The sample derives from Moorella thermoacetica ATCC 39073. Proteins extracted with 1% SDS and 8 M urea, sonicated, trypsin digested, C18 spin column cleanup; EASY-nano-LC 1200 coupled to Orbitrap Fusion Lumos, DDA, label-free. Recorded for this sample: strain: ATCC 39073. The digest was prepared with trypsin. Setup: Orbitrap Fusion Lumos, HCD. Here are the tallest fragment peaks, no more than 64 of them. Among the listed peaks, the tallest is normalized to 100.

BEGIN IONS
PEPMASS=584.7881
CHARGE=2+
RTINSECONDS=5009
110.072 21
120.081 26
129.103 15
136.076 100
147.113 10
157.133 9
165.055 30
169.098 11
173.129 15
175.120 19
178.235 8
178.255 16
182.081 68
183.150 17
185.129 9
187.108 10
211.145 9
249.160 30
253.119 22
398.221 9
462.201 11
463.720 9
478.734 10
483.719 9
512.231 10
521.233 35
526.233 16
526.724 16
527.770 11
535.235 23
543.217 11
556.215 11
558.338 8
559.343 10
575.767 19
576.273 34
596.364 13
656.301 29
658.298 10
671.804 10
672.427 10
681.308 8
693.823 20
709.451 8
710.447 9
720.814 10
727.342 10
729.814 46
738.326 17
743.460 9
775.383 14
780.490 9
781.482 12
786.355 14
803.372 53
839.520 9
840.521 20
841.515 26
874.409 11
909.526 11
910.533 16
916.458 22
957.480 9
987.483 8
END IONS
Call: LFHEEFLAY
How sure: 98%
Lower-ranked matches: n/a
Formula: C58H77N11O15
Calculated mass: 1167.5601 Da
Precursor mass error: +1.4 ppm
Intensity explained: 36%
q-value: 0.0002
Peptide ends: one end was not made by the enzyme
Residues whose order the peaks leave open: L1-H3
Peak identities:
ion	m/z
Imm-H	110.072
Imm-F	120.081
Imm-Y	136.076
y1	182.081
y2	253.119
b3	398.221
FHEE internal	543.217
parent-NH3++	576.273
b5	656.301
a6	775.383
b6	803.372
b7	916.458